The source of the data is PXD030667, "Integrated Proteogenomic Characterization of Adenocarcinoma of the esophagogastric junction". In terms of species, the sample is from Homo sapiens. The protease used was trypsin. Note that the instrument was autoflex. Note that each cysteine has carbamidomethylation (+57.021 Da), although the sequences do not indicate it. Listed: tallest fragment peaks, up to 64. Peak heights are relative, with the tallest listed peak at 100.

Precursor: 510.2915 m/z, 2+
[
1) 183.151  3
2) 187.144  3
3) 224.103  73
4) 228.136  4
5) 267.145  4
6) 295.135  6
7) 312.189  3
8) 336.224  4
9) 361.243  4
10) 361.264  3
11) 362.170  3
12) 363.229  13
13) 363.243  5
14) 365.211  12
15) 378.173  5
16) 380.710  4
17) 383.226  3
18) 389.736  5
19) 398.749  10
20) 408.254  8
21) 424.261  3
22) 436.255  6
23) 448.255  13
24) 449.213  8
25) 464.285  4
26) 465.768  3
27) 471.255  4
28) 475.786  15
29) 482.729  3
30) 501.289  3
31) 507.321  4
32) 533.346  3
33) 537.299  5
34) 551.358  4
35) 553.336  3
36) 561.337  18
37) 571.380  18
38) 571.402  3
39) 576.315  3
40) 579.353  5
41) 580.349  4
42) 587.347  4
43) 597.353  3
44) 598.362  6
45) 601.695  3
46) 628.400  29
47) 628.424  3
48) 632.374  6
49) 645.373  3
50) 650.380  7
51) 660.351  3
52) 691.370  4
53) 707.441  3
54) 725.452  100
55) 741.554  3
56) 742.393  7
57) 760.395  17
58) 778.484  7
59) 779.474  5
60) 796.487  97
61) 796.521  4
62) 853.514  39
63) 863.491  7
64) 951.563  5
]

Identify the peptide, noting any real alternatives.
S(-h2o)PGAPGPLTLK (confidence 90%)

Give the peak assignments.
b3 (224.103), a4 (267.145), b4 (295.135), internal-PLT (312.189), y3 (361.243), y7^2 (363.229), y8^2 (398.749), b6 (449.213), y10^2 (475.786), p-H2O^2 (501.289), y5 (571.380), y6 (628.400), y7-H2O (707.441), y7 (725.452), b9-H2O (742.393), b9 (760.395), y8-H2O (778.484), y8 (796.487), y9 (853.514)

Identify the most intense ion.
That's y7 at m/z 725.452, in other words the last 7 residues (PGPLTLK), charge 1+.

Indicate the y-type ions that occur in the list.
y3, y5, y6, y7, y8, y9 and y10.

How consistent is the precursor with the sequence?
The computed m/z is 510.2978; the error is therefore -12.4 ppm.